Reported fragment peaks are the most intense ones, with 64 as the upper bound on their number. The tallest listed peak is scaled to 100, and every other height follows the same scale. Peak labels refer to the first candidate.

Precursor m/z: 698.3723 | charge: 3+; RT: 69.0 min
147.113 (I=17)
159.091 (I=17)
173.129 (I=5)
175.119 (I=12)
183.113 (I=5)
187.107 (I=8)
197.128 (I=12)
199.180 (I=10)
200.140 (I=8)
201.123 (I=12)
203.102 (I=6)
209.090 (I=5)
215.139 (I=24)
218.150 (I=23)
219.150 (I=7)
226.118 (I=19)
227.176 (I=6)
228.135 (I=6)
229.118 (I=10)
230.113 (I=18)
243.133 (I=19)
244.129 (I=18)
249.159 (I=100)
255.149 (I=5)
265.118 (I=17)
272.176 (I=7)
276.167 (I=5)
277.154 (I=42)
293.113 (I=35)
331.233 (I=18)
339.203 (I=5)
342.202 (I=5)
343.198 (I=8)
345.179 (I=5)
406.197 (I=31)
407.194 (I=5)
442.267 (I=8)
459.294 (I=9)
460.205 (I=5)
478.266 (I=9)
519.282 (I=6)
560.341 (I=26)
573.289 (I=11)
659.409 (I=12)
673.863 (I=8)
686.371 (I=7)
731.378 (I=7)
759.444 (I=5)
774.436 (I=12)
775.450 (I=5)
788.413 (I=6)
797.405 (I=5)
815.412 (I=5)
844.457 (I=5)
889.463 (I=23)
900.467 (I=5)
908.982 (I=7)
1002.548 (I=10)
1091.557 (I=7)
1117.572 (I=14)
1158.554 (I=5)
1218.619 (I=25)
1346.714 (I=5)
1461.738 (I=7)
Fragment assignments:
y1 147.11
y2 218.15
y3 331.23
y4 459.29
y5 560.34
y6 659.41
y7 774.44
y8 889.46
y9 1002.55
y10 1117.57
y11 1218.62
y12 1346.71
y12(2+) 673.86
y13 1461.74
y13(2+) 731.38
y15(2+) 844.46
y16(2+) 908.98
b2 277.15
b3 406.20
b4 519.28
b9 1091.56
y2-H2O 200.14
y2-NH3 201.12
y4-NH3 442.27
y16-NH3(2+) 900.47
a2 249.16
int. LL-CO 199.18
int. EL-CO 215.14
int. LL 227.18
int. LD 229.12
int. TQ 230.11
int. EL 243.13
int. DK 244.13
int. YE-CO 265.12
int. YE 293.11
int. LLD 342.20
int. TQL 343.20
int. DKT 345.18
int. DKTD 460.21
Peptide call: IYELLDKTDIDDVTQLAK
Certainty: 0.99
Monoisotopic mass: 2092.0940 Da | Share of listed intensity explained: 77% | Taxon: Escherichia coli | Neutral mass: 2092.095 Da | Residues the ladder does not order: I1-Y2

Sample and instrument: The origin of the sample is Escherichia coli. The peptides come from proteins digested with trypsin. Fragmentation was carried out by HCD, with Q Exactive as the instrument.